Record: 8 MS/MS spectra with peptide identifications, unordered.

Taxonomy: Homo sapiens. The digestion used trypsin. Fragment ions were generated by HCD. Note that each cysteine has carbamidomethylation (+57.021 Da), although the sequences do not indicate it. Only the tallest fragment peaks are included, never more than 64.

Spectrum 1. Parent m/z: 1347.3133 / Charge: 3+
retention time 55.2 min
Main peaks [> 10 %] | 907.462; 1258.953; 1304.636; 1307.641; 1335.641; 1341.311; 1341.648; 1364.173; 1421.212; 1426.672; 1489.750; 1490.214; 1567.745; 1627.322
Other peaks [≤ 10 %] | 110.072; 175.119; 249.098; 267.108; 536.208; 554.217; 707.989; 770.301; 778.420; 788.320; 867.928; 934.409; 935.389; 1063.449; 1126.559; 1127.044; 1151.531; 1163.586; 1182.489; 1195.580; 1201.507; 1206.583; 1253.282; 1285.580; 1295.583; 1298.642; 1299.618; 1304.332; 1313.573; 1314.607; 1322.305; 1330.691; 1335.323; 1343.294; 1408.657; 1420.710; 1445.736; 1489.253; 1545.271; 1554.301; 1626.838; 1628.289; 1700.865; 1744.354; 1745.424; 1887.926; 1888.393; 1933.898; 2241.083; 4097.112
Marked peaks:
mz,ion
175.119,y1
778.420,y6
907.462,y7
1151.531,y9
867.928,y14++
1126.559,y18++
1307.641,y21++
1364.173,y22++
1420.710,y23++
1489.253,y24++
1626.838,y26++
267.108,b2
554.217,b5
788.320,b7
935.389,b8
1063.449,b9
1313.573,b11
1426.672,b12
1298.642,y21-H2O++
249.098,b2-H2O
536.208,b5-H2O
770.301,b7-H2O
1182.489,b10-H2O
1295.583,b11-H2O
1408.657,b12-H2O
1341.311,precursor-H2O+++
1341.648,precursor-NH3+++
110.072,imm. H
1489.750,y24++ iso1
Possible sequences:
* EHGTESFFQHLLPQHFQLELAQRDEDENVNIYR [90%]
Precursor error: -1.7 ppm
Matched intensity: 67%
Organism: Homo sapiens
Residues whose order the peaks leave open: E1-H2, G3-E5, S6-F7, P13-H15, F16-E19, L20-D24, E25-D26, N28-Y32

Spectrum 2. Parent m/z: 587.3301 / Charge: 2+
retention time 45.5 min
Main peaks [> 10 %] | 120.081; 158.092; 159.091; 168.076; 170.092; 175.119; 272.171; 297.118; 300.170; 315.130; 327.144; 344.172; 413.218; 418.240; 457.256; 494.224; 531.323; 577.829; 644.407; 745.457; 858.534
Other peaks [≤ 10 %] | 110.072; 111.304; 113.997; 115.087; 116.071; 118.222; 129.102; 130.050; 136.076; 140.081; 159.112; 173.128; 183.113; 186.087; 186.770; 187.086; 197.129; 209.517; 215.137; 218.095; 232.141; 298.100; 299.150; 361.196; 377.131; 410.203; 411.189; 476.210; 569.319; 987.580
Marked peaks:
mz,ion
175.119,y1
232.141,y2
418.240,y4
531.323,y5
644.407,y6
745.457,y7
858.534,y8
987.580,y9
186.087,b2
315.130,b3
168.076,b2-H2O
297.118,b3-H2O
298.100,b3-NH3
410.203,b4-H2O
411.189,b4-NH3
158.092,a2
577.829,precursor-H2O++
197.129,IT-H2O internal
215.137,IT internal
Possible sequences:
* QGEITILSVGR via the M+1 peak [90%]
Matched intensity: 52%
Organism: Homo sapiens
Residues whose order the peaks leave open: Q1-G2, S8-V9

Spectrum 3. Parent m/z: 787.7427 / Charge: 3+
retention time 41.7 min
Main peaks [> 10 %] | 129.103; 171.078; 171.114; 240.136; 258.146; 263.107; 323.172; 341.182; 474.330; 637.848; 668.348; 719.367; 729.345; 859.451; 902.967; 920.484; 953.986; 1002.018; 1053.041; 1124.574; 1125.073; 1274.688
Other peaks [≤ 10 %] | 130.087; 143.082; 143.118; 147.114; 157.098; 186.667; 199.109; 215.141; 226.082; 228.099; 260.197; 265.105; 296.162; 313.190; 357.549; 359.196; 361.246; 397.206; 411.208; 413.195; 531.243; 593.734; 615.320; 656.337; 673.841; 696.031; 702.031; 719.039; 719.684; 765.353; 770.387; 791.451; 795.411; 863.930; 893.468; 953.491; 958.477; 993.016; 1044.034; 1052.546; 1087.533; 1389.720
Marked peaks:
mz,ion
147.114,y1
260.197,y2
361.246,y3
474.330,y4
791.451,y7
1274.688,y11
637.848,y11++
1389.720,y12
859.451,y16++
902.967,y17++
953.491,y18++
1002.018,y19++
1052.546,y20++
702.031,y20+++
1124.574,y22++
171.114,b2
258.146,b3
359.196,b4
1087.533,b12
129.103,y1-H2O
130.087,y1-NH3
993.016,y19-H2O++
1044.034,y20-NH3++
240.136,b3-H2O
341.182,b4-H2O
143.118,a2
199.109,TP internal
215.141,IT internal
953.986,y18++ iso1
1053.041,y20++ iso1
1125.073,y22++ iso1
Possible sequences:
* LGSTPTSGASIDPEKETTDITIK [99%]
Precursor error: +4.4 ppm
Matched intensity: 70%
Organism: Homo sapiens
Residues whose order the peaks leave open: G8-I11, P13-E16, T17-D19

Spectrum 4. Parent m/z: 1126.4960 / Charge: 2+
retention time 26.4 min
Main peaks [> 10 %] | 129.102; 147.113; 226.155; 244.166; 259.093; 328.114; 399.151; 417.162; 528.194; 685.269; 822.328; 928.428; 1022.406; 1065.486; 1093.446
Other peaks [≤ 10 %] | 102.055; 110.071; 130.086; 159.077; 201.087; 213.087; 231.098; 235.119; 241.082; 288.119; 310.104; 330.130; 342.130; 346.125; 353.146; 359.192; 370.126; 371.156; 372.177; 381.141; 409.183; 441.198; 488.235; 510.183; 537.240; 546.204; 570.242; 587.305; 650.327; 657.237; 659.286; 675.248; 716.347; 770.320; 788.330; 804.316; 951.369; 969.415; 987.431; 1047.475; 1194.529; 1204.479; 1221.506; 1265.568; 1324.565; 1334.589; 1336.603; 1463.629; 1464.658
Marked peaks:
mz,ion
147.113,y1
244.166,y2
359.192,y3
488.235,y4
587.305,y5
716.347,y6
928.428,y8
1065.486,y9
1194.529,y10
1265.568,y11
1336.603,y12
1464.658,y13
259.093,b2
346.125,b3
417.162,b4
546.204,b5
675.248,b6
788.330,b7
987.431,b9
1324.565,b12
129.102,y1-H2O
130.086,y1-NH3
226.155,y2-H2O
1047.475,y9-H2O
241.082,b2-H2O
328.114,b3-H2O
399.151,b4-H2O
528.194,b5-H2O
657.237,b6-H2O
770.320,b7-H2O
969.415,b9-H2O
102.055,a1
231.098,a2
159.077,SA internal
201.087,AE internal
213.087,PD internal
235.119,HP internal
288.119,ESA internal
330.130,AEE internal
342.130,PDE internal
372.177,EEL internal
409.183,AAEH internal
441.198,PDEV internal
570.242,PDEVE internal
685.269,PDEVED internal
110.071,imm. H
Possible sequences:
* EESAEELQAAEHPDEVEDPK [99%]
Precursor error: +0.5 ppm
Matched intensity: 81%
Organism: Homo sapiens
Residues whose order the peaks leave open: P13-D14

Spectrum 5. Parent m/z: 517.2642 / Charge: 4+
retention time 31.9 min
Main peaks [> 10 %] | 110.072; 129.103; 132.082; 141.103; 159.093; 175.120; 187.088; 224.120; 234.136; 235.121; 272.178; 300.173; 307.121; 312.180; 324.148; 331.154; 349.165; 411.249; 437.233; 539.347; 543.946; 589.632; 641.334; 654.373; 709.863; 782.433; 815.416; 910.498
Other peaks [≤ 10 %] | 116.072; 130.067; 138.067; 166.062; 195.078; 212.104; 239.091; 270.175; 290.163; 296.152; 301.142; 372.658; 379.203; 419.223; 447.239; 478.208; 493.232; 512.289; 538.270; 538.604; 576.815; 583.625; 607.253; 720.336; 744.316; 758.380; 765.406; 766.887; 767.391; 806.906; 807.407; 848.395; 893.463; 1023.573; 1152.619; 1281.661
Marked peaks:
mz,ion
175.120,y1
312.180,y2
411.249,y3
539.347,y4
270.175,y4++
654.373,y5
782.433,y6
910.498,y7
1023.573,y8
512.289,y8++
1152.619,y9
576.815,y9++
1281.661,y10
641.334,y10++
709.863,y11++
766.887,y12++
815.416,y13++
543.946,y13+++
589.632,y14+++
300.173,b2
437.233,b3
765.406,y6-NH3
893.463,y7-NH3
447.239,y7-NH3++
758.380,y12-NH3++
806.906,y13-NH3++
419.223,b3-H2O
272.178,a2
212.104,PN internal
235.121,HP internal
296.152,WH-CO internal
324.148,WH internal
349.165,HPN internal
478.208,PNHE internal
607.253,PNHEE internal
720.336,PNHEEL internal
110.072,imm. H
159.093,imm. W
767.391,y12++ iso1
807.407,y13-NH3++ iso1
Possible sequences:
* LWHPNHEELQQDKVHR [99%]
Precursor error: +1.7 ppm
Matched intensity: 72%
Organism: Homo sapiens
Residues whose order the peaks leave open: L1-W2

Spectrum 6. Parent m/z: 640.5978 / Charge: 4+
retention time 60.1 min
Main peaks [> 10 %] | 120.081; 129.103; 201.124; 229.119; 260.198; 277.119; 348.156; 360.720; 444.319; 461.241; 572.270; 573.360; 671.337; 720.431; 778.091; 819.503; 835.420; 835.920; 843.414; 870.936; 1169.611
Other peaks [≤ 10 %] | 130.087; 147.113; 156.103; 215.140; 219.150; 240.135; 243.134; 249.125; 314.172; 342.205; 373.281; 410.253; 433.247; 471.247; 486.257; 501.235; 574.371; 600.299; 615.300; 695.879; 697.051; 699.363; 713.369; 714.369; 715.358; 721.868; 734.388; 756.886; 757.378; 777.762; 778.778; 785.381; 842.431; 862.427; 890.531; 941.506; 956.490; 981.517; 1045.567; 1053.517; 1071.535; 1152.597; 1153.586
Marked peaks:
mz,ion
147.113,y1
260.198,y2
373.281,y3
444.319,y4
573.360,y5
720.431,y6
360.720,y6++
819.503,y7
410.253,y7++
890.531,y8
695.879,y12++
697.051,y18+++
777.762,y20+++
229.119,b2
342.205,b3
471.247,b4
714.369,b6
843.414,b7
956.490,b8
1169.611,b10
835.420,b14++
870.936,b15++
129.103,y1-H2O
130.087,y1-NH3
1053.517,b9-NH3
1152.597,b10-NH3
862.427,b15-NH3++
201.124,a2
215.140,IE-CO internal
243.134,IE internal
249.125,FE-CO internal
277.119,FE internal
314.172,EAI internal
348.156,FEA internal
461.241,FEAI internal
486.257,IEKD internal
501.235,KQED internal
120.081,imm. F
778.091,y20+++ iso1
835.920,b14++ iso1
Possible sequences:
* DIIEKDELNVKQEDAVFEAILK [99%]
Precursor error: +5.5 ppm
Matched intensity: 81%
Organism: Homo sapiens
Residues whose order the peaks leave open: D1-I2, K5-D6, N9-V10, K11-D14

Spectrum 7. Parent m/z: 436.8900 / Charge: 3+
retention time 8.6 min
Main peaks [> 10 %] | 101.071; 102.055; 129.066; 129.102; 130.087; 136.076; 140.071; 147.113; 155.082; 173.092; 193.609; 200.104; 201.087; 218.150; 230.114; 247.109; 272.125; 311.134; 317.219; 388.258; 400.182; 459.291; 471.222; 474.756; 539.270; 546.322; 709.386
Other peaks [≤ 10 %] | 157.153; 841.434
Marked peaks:
mz,ion
147.113,y1
218.150,y2
317.219,y3
388.258,y4
459.291,y5
546.322,y6
709.386,y7
201.087,b2
272.125,b3
400.182,b4
471.222,b5
129.102,y1-H2O
130.087,y1-NH3
173.092,a2
200.104,AQ internal
230.114,SAA internal
101.071,imm. Q
102.055,imm. E
136.076,imm. Y
Possible sequences:
* AEAQAQYSAAVAK via the M+1 peak [85%]
Matched intensity: 78%
Organism: Homo sapiens
Residues whose order the peaks leave open: A1-E2

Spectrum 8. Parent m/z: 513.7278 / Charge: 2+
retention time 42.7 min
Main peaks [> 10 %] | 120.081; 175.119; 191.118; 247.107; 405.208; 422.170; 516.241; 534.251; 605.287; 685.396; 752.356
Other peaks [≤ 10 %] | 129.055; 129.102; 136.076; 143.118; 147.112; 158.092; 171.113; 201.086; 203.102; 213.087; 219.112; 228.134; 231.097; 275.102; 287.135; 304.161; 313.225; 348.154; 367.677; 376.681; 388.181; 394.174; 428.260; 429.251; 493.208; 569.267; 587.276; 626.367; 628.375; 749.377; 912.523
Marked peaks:
mz,ion
175.119,y1
304.161,y2
405.208,y3
534.251,y4
605.287,y5
752.356,y6
376.681,y6++
275.102,b2
422.170,b3
493.208,b4
158.092,y1-NH3
287.135,y2-NH3
388.181,y3-NH3
516.241,y4-H2O
587.276,y5-H2O
367.677,y6-H2O++
247.107,a2
394.174,a3
191.118,FA-CO internal
201.086,AE internal
203.102,ET-CO internal
213.087,ET-H2O internal
219.112,FA internal
231.097,ET internal
348.154,FAE internal
120.081,imm. F
136.076,imm. Y
Possible sequences:
* (-17.03)-QYFAETER [99%]
Precursor error: -4.3 ppm
Matched intensity: 91%
Organism: Homo sapiens
Residues whose order the peaks leave open: Q1-Y2